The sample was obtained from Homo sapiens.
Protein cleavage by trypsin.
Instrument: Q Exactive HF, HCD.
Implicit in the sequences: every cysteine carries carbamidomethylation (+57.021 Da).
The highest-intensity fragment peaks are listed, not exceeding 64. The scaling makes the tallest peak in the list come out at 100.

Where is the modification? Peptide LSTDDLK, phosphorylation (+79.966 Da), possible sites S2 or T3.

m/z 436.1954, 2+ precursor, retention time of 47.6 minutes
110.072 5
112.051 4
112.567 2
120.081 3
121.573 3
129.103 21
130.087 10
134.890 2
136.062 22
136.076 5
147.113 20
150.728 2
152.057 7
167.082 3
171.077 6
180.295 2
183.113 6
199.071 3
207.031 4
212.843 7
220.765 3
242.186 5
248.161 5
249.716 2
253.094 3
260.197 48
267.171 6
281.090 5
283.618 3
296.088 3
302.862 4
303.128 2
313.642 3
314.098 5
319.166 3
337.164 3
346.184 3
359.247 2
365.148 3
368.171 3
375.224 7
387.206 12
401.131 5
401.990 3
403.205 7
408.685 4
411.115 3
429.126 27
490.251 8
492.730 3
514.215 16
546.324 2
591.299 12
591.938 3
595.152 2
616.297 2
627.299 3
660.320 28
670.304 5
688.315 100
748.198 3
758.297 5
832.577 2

Looking at b2 at 281.090 and y5 at 591.299, the match is with S2, not with T3. The modification is assigned to S2: LS[Phospho]TDDLK.

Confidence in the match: firm, 99%
Marked peaks: 260.20 [y2] | 660.32 [y6-H3PO4] | 129.10 [y1-H2O] | 147.11 [y1] | 514.22 [b5-H3PO4] | 387.21 [precursor-H3PO4++] | 591.30 [y5] | 130.09 [y1-NH3] | 490.25 [y4] | 375.22 [y3] | 183.11 [b2-H3PO4] | 281.09 [b2] | 242.19 [y2-H2O] | 758.30 [y6] | 253.09 [a2] | 627.30 [b6-H3PO4]